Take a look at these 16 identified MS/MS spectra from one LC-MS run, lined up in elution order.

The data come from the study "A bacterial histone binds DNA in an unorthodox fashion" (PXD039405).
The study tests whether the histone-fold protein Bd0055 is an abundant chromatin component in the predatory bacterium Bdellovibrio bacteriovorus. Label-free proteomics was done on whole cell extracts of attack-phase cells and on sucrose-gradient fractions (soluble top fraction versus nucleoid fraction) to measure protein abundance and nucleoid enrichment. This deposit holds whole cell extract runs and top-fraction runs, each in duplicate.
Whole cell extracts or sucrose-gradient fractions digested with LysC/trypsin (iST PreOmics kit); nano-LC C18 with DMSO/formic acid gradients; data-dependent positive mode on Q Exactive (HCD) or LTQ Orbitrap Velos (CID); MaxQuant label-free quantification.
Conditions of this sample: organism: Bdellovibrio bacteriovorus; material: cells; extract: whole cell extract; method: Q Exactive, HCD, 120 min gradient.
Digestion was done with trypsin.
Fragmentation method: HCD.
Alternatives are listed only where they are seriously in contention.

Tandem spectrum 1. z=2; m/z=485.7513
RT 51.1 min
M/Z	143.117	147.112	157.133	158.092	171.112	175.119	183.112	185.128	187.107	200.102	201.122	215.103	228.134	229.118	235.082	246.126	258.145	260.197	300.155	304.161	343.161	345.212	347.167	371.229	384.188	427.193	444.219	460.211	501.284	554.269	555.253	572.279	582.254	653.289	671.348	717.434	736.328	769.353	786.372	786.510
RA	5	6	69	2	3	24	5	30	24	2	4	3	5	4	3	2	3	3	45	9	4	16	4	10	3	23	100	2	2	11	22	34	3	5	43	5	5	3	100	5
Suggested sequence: ALDVQPGDR 99%
Error: +0.1 ppm
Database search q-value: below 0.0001
Observed mass: 969.488 Da
Peak assignments:
175.119: y1
347.167: y3
444.219: y4
572.279: y5
671.348: y6
786.372: y7
185.128: b2
300.155: b3
158.092: y1-NH3
427.193: y4-NH3
554.269: y5-H2O
555.253: y5-NH3
769.353: y7-NH3
157.133: a2
187.107: internal DV-CO
201.122: internal LD-CO
215.103: internal DV
228.134: internal VQ
229.118: internal LD
343.161: internal DVQ

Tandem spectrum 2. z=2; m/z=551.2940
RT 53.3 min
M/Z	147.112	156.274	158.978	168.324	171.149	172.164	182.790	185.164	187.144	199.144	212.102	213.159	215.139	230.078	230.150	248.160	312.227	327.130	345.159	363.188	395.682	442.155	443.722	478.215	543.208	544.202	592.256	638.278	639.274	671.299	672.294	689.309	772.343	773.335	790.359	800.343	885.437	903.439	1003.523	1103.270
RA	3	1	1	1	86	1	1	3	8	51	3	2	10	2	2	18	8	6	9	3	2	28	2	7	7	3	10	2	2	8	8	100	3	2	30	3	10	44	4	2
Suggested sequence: VVLTPNDDTK 99%
Error: +1.9 ppm
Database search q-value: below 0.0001
Observed mass: 1100.573 Da
Peak assignments:
147.112: y1
248.160: y2
363.188: y3
478.215: y4
592.256: y5
689.309: y6
345.159: y6(2+)
790.359: y7
395.682: y7(2+)
903.439: y8
199.144: b2
312.227: b3
230.150: y2-H2O
671.299: y6-H2O
772.343: y7-H2O
773.335: y7-NH3
885.437: y8-H2O
171.149: a2
185.164: internal VL-CO
187.144: internal LT-CO
212.102: internal PN
213.159: internal VL
215.139: internal LT
230.078: internal ND
327.130: internal PND
442.155: internal PNDD

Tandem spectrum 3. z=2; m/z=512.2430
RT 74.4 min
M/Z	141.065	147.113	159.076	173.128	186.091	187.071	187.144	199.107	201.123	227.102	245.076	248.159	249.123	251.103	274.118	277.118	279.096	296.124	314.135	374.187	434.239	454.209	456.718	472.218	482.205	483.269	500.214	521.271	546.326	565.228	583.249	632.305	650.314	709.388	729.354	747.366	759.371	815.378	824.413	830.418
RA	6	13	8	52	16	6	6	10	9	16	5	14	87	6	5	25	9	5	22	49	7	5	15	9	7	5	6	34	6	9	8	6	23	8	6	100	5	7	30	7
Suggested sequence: FEPESWTK 99%
Error: +0.5 ppm
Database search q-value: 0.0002
Observed mass: 1022.471 Da
Peak assignments:
147.113: y1
248.159: y2
434.239: y3
521.271: y4
650.314: y5
747.366: y6
374.187: y6(2+)
277.118: b2
632.305: y5-H2O
729.354: y6-H2O
249.123: a2
199.107: internal EP-CO
227.102: internal EP
274.118: internal SW
296.124: internal PES-H2O
314.135: internal PES
500.214: internal PESW

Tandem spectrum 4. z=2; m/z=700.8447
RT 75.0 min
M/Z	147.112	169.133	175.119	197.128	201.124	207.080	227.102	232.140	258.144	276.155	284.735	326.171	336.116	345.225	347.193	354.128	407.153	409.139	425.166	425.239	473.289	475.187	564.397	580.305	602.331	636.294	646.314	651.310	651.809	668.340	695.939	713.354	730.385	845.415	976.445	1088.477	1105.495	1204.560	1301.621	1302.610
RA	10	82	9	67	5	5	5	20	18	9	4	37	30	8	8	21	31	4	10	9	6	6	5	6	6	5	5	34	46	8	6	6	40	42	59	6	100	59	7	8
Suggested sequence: VPVEMDQEQIGR 99%
Error: -1.2 ppm
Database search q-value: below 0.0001
Observed mass: 1399.675 Da
Peak assignments:
175.119: y1
232.140: y2
345.225: y3
473.289: y4
602.331: y5
730.385: y6
845.415: y7
976.445: y8
1105.495: y9
1204.560: y10
1301.621: y11
651.310: y11(2+)
197.128: b2
425.239: b4
713.354: y6-NH3
1088.477: y9-NH3
169.133: a2
326.171: internal PVE
475.187: internal VEMD
651.809: y11(2+)+i

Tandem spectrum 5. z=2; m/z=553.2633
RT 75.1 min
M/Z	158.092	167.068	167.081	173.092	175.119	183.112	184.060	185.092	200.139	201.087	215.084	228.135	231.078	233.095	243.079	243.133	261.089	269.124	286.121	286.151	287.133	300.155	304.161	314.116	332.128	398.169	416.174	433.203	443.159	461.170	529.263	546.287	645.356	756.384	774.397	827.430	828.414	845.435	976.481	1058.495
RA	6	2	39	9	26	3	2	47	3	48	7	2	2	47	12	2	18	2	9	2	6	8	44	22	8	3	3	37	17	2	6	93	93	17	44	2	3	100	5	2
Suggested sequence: EMAEVLEER 99%
Error: -0.1 ppm
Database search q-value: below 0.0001
Observed mass: 1104.512 Da
Peak assignments:
175.119: y1
304.161: y2
433.203: y3
546.287: y4
645.356: y5
774.397: y6
845.435: y7
976.481: y8
261.089: b2
332.128: b3
461.170: b4
158.092: y1-NH3
286.151: y2-H2O
287.133: y2-NH3
416.174: y3-NH3
529.263: y4-NH3
756.384: y6-H2O
827.430: y7-H2O
828.414: y7-NH3
243.079: b2-H2O
314.116: b3-H2O
443.159: b4-H2O
233.095: a2
173.092: internal AE-CO
201.087: internal AE
243.133: internal LE
300.155: internal AEV

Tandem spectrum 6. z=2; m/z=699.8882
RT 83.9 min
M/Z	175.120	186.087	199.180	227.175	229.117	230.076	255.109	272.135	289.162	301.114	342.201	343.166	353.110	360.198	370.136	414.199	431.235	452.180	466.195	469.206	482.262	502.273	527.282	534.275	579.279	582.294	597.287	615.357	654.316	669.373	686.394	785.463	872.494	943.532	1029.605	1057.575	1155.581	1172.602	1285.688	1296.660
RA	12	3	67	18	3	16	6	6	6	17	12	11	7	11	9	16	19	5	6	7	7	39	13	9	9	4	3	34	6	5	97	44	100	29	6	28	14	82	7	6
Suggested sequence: IIDNASVAIAAANR 99%
Error: -0.6 ppm
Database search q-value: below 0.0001
Observed mass: 1397.762 Da
Peak assignments:
175.120: y1
289.162: y2
360.198: y3
431.235: y4
502.273: y5
615.357: y6
686.394: y7
785.463: y8
872.494: y9
943.532: y10
1057.575: y11
1172.602: y12
1285.688: y13
227.175: b2
342.201: b3
527.282: b5
272.135: y2-NH3
669.373: y7-NH3
1155.581: y12-NH3
597.287: b6-NH3
199.180: a2
186.087: internal NA
229.117: internal ID
230.076: internal DN
301.114: internal DNA
414.199: internal IDNA

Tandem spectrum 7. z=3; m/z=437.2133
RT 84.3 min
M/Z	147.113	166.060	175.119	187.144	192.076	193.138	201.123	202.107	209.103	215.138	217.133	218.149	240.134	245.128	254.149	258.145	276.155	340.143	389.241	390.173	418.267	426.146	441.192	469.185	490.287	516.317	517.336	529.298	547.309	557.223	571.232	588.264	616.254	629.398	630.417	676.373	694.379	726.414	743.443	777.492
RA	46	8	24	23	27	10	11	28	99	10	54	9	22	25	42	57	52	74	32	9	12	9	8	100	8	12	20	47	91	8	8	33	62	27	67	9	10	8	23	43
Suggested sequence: AHMEFFGTIEK 99%
Error: +0.6 ppm
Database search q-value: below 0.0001
Observed mass: 1308.618 Da
Peak assignments:
147.113: y1
276.155: y2
389.241: y3
490.287: y4
547.309: y5
694.379: y6
209.103: b2
340.143: b3
469.185: b4
616.254: b5
258.145: y2-H2O
529.298: y5-H2O
441.192: a4
588.264: a5
187.144: internal TI-CO
215.138: internal TI

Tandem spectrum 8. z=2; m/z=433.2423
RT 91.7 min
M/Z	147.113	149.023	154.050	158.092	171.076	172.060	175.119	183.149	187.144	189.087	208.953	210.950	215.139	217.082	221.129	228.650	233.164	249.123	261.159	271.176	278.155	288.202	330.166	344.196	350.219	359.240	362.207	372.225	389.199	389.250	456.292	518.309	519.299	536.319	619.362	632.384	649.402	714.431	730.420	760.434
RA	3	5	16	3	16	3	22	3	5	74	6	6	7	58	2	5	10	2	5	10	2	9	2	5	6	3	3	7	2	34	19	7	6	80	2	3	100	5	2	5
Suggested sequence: SELFTLR 99%
Error: -0.5 ppm
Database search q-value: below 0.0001
Observed mass: 864.470 Da
Peak assignments:
175.119: y1
288.202: y2
389.250: y3
536.319: y4
649.402: y5
217.082: b2
330.166: b3
158.092: y1-NH3
271.176: y2-NH3
372.225: y3-NH3
518.309: y4-H2O
760.434: y6-H2O
189.087: a2
187.144: internal TL-CO
215.139: internal TL
221.129: internal FT-CO
233.164: internal LF-CO
249.123: internal FT
261.159: internal LF
344.196: internal LFT-H2O
362.207: internal LFT

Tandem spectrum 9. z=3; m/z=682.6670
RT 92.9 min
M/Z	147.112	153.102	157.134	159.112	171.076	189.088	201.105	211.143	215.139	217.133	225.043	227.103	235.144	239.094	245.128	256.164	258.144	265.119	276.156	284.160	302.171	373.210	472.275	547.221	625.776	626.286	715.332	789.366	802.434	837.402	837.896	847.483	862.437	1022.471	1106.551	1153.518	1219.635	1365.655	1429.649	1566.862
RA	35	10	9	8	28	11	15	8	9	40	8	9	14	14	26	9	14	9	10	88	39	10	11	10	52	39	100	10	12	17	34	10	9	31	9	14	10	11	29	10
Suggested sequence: STLAPFPEM[Oxidation]SELNHSLEK 90%
Error: +0.8 ppm
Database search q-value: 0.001
Observed mass: 2044.979 Da
Peak assignments:
147.112: y1
276.156: y2
1429.649: y12
715.332: y12(2+)
837.402: y14(2+)
189.088: b2
302.171: b3
373.210: b4
258.144: y2-H2O
171.076: b2-H2O
284.160: b3-H2O
215.139: internal TL
217.133: internal PF-CO
227.103: internal PE
245.128: internal PF

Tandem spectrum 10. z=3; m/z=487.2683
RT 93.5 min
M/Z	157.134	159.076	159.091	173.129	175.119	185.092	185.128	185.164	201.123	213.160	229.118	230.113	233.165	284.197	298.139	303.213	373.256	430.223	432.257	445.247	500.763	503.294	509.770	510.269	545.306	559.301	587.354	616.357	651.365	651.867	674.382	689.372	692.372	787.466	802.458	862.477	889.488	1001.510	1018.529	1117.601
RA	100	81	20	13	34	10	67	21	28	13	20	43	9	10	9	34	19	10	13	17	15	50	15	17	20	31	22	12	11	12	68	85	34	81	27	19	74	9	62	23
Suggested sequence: SAALVESLWAEKR 99%
Error: -0.0 ppm
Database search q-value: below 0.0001
Observed mass: 1458.783 Da
Peak assignments:
175.119: y1
303.213: y2
432.257: y3
503.294: y4
689.372: y5
802.458: y6
889.488: y7
445.247: y7(2+)
1018.529: y8
509.770: y8(2+)
1117.601: y9
559.301: y9(2+)
651.365: y11(2+)
159.076: b2
230.113: b3
1001.510: y8-NH3
500.763: y8-H2O(2+)
173.129: internal SL-CO
185.164: internal LV-CO
201.123: internal SL
213.160: internal LV
229.118: internal VE
284.197: internal ALV
159.091: immonium W
510.269: y8(2+)+i
651.867: y11(2+)+i
Looks chimeric with: AILSVDVVR, charge 2, m/z 486.30; its peaks: b2 185.128, y3 373.256, y5 587.354, y6 674.382, y7 787.466

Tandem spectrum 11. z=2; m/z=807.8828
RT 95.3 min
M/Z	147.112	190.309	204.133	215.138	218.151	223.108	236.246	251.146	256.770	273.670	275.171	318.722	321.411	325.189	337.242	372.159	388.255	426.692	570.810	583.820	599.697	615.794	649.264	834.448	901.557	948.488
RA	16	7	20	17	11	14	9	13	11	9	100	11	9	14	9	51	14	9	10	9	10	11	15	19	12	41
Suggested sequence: ELM[Oxidation]NYNNFNAIAGK 90%
Error: +0.2 ppm
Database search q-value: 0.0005
Observed mass: 1613.751 Da
Peak assignments:
147.112: y1
204.133: y2
275.171: y3
388.255: y4
834.448: y8
948.488: y9
372.159: b3-H2O
649.264: b5-H2O
215.138: a2

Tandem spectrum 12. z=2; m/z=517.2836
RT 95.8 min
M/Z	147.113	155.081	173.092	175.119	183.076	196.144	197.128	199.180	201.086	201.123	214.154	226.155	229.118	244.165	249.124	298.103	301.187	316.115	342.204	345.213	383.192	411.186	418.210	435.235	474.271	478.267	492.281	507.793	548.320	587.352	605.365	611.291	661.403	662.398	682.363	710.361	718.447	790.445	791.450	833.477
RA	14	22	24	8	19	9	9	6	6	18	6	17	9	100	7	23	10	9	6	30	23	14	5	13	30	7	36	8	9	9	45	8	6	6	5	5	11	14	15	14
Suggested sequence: EADLIFTPK 99%
Error: +3.4 ppm
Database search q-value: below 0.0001
Observed mass: 1032.553 Da
Peak assignments:
147.113: y1
244.165: y2
345.213: y3
492.281: y4
605.365: y5
718.447: y6
833.477: y7
201.086: b2
316.115: b3
226.155: y2-H2O
474.271: y4-H2O
587.352: y5-H2O
183.076: b2-H2O
298.103: b3-H2O
411.186: b4-H2O
173.092: a2
201.123: internal DL-CO
229.118: internal DL
249.124: internal FT
342.204: internal DLI

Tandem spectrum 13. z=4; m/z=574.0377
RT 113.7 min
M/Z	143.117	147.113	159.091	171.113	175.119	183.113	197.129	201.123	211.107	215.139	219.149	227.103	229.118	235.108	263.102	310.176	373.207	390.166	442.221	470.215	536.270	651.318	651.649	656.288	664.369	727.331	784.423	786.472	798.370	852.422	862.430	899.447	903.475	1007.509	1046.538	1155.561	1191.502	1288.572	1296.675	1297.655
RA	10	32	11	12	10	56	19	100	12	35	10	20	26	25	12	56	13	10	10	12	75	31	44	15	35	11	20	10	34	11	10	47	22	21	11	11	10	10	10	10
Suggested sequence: EVIGGFAHWAAFDEVKPEYK 90%
Error: +0.1 ppm
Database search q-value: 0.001
Observed mass: 2292.122 Da
Peak assignments:
147.113: y1
310.176: y2
536.270: y4
664.369: y5
1007.509: y8
651.318: y17(3+)
229.118: b2
211.107: b2-H2O
201.123: a2
143.117: internal IG-CO
171.113: internal IG
227.103: internal PE
235.108: internal FD-CO
263.102: internal FD
390.166: internal PEY
159.091: immonium W
651.649: y17(3+)+i

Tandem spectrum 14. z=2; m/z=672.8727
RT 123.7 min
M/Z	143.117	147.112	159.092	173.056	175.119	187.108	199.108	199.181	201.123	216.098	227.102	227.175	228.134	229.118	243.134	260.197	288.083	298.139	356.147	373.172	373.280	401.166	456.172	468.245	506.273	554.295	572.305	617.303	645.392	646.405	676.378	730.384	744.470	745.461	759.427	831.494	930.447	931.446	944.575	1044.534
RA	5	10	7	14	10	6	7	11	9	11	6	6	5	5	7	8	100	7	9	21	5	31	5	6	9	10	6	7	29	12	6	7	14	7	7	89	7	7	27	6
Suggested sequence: DGDLISVGNTLIK 99%
Error: +0.9 ppm
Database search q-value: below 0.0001
Observed mass: 1343.731 Da
Peak assignments:
147.112: y1
260.197: y2
373.280: y3
645.392: y6
744.470: y7
831.494: y8
944.575: y9
173.056: b2
288.083: b3
401.166: b4
373.172: a4
187.108: internal SV
199.181: internal LI-CO
201.123: internal IS
216.098: internal NT
227.175: internal LI
229.118: internal DL

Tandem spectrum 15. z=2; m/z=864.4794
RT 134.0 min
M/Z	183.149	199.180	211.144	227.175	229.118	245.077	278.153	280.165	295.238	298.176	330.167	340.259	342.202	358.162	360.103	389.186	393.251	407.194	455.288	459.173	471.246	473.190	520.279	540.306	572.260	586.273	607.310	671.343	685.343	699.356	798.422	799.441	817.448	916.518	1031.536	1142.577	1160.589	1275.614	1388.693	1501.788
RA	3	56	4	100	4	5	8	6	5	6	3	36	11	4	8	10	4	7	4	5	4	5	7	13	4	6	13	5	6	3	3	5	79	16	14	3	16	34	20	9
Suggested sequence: ILLLDEDVPLSIEMK 99%
Error: +0.9 ppm
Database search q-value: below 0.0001
Observed mass: 1726.944 Da
Peak assignments:
278.153: y2
407.194: y3
520.279: y4
607.310: y5
817.448: y7
916.518: y8
1031.536: y9
1160.589: y10
1275.614: y11
1388.693: y12
1501.788: y13
227.175: b2
340.259: b3
389.186: y3-H2O
799.441: y7-H2O
1142.577: y10-H2O
199.180: a2
183.149: internal PL-CO
211.144: internal PL
229.118: internal LD
245.077: internal DE
280.165: internal PLS-H2O
298.176: internal PLS
330.167: internal SIE
342.202: internal LLD
358.162: internal LDE
360.103: internal DED
455.288: internal LLLD
459.173: internal DEDV
471.246: internal LLDE
473.190: internal LDED
540.306: internal PLSIE
671.343: internal PLSIEM

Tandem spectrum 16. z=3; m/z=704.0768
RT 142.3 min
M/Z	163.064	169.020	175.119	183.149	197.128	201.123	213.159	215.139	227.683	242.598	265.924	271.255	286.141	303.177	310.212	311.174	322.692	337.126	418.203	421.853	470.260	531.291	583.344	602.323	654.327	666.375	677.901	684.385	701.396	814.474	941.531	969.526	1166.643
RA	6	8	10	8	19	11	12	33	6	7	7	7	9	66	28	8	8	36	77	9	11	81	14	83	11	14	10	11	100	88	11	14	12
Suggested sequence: LTIPLSTAITDGIIVALDGAR 90%
Error: +1.9 ppm
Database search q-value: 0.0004
Observed mass: 2109.209 Da
Peak assignments:
175.119: y1
303.177: y3
418.203: y4
531.291: y5
602.323: y6
701.396: y7
814.474: y8
666.375: y20(3+)
215.139: b2
684.385: y14-NH3(2+)
197.128: b2-H2O
310.212: b3-H2O
201.123: internal LS
213.159: internal IV
286.141: internal DGI
470.260: internal PLSTA
583.344: internal PLSTAI